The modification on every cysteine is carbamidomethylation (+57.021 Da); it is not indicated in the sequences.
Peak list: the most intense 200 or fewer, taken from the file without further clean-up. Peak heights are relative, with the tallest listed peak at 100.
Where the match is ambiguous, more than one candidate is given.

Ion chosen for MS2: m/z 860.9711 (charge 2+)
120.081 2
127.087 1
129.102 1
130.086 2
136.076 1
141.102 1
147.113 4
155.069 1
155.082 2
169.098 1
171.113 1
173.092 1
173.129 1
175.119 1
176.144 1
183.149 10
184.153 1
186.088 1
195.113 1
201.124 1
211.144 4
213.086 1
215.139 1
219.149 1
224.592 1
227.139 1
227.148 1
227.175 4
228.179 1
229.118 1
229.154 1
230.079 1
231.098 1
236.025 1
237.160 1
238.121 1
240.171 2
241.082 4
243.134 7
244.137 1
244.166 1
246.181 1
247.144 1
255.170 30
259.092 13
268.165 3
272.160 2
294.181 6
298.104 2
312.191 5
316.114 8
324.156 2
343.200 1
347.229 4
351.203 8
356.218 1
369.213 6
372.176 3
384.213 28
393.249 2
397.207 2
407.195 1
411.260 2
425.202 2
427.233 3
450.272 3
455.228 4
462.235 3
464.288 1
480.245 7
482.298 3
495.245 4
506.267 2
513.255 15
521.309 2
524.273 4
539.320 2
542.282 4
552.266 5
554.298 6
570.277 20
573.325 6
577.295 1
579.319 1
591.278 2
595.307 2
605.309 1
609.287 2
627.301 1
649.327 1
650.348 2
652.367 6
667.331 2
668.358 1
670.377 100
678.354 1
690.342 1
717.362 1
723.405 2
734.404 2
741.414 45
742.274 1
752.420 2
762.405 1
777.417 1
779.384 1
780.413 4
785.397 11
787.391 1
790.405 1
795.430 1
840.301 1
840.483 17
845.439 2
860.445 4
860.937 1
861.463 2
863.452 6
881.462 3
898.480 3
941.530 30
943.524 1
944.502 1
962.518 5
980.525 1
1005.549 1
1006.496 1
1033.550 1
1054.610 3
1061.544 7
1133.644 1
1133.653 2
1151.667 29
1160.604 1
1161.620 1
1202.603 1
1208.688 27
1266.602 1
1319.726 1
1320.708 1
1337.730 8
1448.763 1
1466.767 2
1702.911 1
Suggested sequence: (fo)-IIEEGPITVAPPETVK 80%; something else 20%
Neutral mass: 1719.928 Da
What each peak is:
- 147.113: y1
- 246.181: y2
- 347.229: y3
- 573.325: y5
- 670.377: y6
- 741.414: y7
- 840.483: y8
- 941.530: y9
- 1054.610: y10
- 1151.667: y11
- 1208.688: y12
- 1337.730: y13
- 1466.767: y14
- 255.170: b2
- 384.213: b3
- 513.255: b4
- 570.277: b5
- 667.331: b6
- 780.413: b7
- 881.462: b8
- 980.525: b9
- 129.102: y1-H2O
- 130.086: y1-NH3
- 229.154: y2-NH3
- 652.367: y6-H2O
- 723.405: y7-H2O
- 1133.653: y11-H2O
- 1319.726: y13-H2O
- 1320.708: y13-NH3
- 1448.763: y14-H2O
- 237.160: b2-H2O
- 495.245: b4-H2O
- 552.266: b5-H2O
- 762.405: b7-H2O
- 863.452: b8-H2O
- 962.518: b9-H2O
- 1033.550: b10-H2O
- 227.175: a2
- 356.218: a3
- 542.282: a5
- 752.420: a7
- 127.087: internal GP-CO
- 141.102: internal AP-CO
- 155.082: internal GP
- 169.098: internal AP
- 171.113: internal VA
- 173.129: internal TV-CO
- 183.149: internal PI-CO
- 195.113: internal PP
- 201.124: internal TV
- 211.144: internal PI
- 213.086: internal ET-H2O
- 215.139: internal IT
- 231.098: internal ET
- 241.082: internal EE-H2O
- 243.134: internal IE
- 259.092: internal EE
- 268.165: internal GPI
- 272.160: internal TVA
- 294.181: internal PIT-H2O
- 298.104: internal EEG-H2O
- 312.191: internal PIT
- 316.114: internal EEG
- 324.156: internal PPE
- 369.213: internal GPIT
- 372.176: internal IEE
- 397.207: internal EGPI
- 411.260: internal PITV
- 425.202: internal PPET
- 482.298: internal PITVA
- 524.273: internal PPETV
- 184.153: internal PI-CO 13C
- 228.179: a2 13C
- 244.137: internal IE 13C

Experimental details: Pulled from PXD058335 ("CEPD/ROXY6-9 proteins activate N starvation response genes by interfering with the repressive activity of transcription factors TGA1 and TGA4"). The biological material was derived from Arabidopsis thaliana. Sample conditions: strain: Col-0; material: root; treatment: biotin 150 µM, 1 h; extract: streptavidin pull-down of biotinylated proteins. Enzyme used for proteolysis: trypsin. Instrument for these spectra: Q Exactive HF. These are deconvoluted peaks, so an ion of higher charge, the precursor included, can appear at its 1+ m/z.